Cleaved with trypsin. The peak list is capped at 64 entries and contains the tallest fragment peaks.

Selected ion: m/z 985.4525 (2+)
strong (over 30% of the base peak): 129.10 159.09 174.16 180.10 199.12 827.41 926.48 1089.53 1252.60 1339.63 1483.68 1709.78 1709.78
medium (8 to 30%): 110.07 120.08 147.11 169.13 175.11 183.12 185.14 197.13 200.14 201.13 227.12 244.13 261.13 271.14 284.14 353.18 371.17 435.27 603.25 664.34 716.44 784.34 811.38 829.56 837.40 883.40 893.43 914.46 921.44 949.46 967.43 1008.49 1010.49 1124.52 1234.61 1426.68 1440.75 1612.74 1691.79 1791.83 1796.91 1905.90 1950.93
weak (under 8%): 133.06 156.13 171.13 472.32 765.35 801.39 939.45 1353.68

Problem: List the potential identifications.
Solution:
1. LM[Oxidation]PEGSSYYVYNDIFR | 99%

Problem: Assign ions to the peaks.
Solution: 120.08: imm F, 197.13: b2-CH4SO, 261.13: b2, 435.27: y3, 664.34: y5, 827.41: y6, 926.48: y7, 1089.53: y8, 1252.60: y9, 1339.63: y10, 1426.68: y11, 1483.68: y12, 1612.74: y13, 1691.79: y14-H2O, 1709.78: y14